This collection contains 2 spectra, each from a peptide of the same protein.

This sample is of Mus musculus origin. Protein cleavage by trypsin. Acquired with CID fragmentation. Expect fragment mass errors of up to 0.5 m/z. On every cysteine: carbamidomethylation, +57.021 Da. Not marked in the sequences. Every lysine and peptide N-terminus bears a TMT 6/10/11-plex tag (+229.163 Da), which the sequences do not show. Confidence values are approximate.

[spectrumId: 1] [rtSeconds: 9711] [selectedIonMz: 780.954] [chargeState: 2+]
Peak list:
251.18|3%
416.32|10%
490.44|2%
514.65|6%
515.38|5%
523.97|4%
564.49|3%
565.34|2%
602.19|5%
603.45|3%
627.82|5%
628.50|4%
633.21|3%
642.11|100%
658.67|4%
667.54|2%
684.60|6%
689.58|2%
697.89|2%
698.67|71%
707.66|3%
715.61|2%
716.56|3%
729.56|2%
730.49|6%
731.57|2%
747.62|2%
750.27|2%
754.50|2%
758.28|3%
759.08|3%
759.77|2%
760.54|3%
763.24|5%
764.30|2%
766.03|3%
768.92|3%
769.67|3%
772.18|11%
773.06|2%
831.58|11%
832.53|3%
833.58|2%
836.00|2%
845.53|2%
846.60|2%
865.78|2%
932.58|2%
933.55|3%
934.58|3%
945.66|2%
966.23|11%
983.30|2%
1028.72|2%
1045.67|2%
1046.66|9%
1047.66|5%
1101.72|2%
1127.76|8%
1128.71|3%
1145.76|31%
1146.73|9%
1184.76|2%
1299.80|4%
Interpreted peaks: 416.32 (y3 +HLF), 515.38 (y4 +V), 730.49 (y6 +NT), 845.53 (y7 +D), 490.44 (b2 +FI), 603.45 (b3 +L), 716.56 (b4 +L), 831.58 (b5 +D), 945.66 (b6 +N), 1046.66 (b7 +T), 1145.76 (b8 +V), 642.11 (b9++ +H), 1127.76 (b8-H2O), 698.67 (b10++ or b4-H2O), 772.18 (prec-H2O++), 731.57 (y6 isotope), 832.53 (b5 isotope), 1047.66 (b7 isotope), 1146.73 (b8 isotope)
First choice: FILLDNTVHLF (0.99)

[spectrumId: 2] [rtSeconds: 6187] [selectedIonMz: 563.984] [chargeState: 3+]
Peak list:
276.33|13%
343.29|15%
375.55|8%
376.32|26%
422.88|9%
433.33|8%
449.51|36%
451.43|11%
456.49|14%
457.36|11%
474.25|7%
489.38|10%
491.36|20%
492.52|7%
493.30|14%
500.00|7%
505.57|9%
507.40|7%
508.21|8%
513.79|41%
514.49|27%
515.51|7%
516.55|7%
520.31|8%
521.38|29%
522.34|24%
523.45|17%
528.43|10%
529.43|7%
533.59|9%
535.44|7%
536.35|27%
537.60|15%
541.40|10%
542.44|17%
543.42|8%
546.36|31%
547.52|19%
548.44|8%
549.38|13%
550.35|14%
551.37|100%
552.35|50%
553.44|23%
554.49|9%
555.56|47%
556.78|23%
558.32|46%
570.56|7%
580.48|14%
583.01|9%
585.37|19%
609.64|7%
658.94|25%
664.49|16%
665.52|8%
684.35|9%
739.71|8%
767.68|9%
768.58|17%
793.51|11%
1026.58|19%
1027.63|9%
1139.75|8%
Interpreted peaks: 551.37 (y5), 276.33 (y5++), 664.49 (y6 +I), 793.51 (y7 +E), 343.29 (b1 +I), 768.58 (b5), 449.51 (b6++ +E), 1026.58 (b7 +E), 513.79 (b7++), 1139.75 (b8 +I), 570.56 (b8++), 739.71 (b11++ +PLQ), 535.44 (b3-H2O), 558.32 (prec-H2O+++), 665.52 (y6 isotope), 1027.63 (b7 isotope)
First choice: IPLSQEEIPLQGH (0.99)

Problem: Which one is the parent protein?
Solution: Methylcrotonoyl-CoA carboxylase subunit alpha, mitochondrial (Mccc1, Q99MR8).

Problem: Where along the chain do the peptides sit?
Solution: IPLSQEEIPLQGH (364-376), FILLDNTVHLF (607-617).

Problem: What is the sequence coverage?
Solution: The peptides cover 24 of the 717 residues, i.e. 3%.